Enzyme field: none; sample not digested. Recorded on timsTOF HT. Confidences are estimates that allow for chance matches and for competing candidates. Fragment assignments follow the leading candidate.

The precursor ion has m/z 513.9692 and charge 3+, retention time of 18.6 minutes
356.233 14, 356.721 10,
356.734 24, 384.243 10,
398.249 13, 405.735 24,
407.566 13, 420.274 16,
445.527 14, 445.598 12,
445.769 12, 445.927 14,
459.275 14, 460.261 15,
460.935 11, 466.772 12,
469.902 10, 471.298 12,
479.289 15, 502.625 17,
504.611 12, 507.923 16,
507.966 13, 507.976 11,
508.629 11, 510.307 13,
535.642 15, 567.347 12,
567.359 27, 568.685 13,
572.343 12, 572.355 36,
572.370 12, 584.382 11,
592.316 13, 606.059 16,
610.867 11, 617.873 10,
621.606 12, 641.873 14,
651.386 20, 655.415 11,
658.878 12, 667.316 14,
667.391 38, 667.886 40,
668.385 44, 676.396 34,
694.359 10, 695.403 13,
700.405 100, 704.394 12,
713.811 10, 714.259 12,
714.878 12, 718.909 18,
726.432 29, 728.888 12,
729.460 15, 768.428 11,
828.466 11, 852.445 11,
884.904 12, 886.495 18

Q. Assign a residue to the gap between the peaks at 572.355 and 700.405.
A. It works out to 128.050, which fits glutamine (Q) (residue mass 128.059).

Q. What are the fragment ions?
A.
459.275,y4
572.355,y5
700.405,y6
828.466,y7
471.298,b4
584.382,b5
655.415,b6
356.721,b7(2+)
676.396,b12(2+)
567.347,b5-17
695.403,b7-17
610.867,b11-17(2+)
667.391,b12-18(2+)
667.886,b12-17(2+)
507.966,precursor-18(3+)
398.249,int(QIR)
668.385,b12-17(2+) 13C

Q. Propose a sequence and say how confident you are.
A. QLKTLAGQQIRNVA
Confidence: high, 99%
Other contenders: nothing close

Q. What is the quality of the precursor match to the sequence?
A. The deviation from the calculated m/z of 513.9704 is -2.3 ppm.

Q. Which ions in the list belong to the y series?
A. y4, y5, y6 and y7.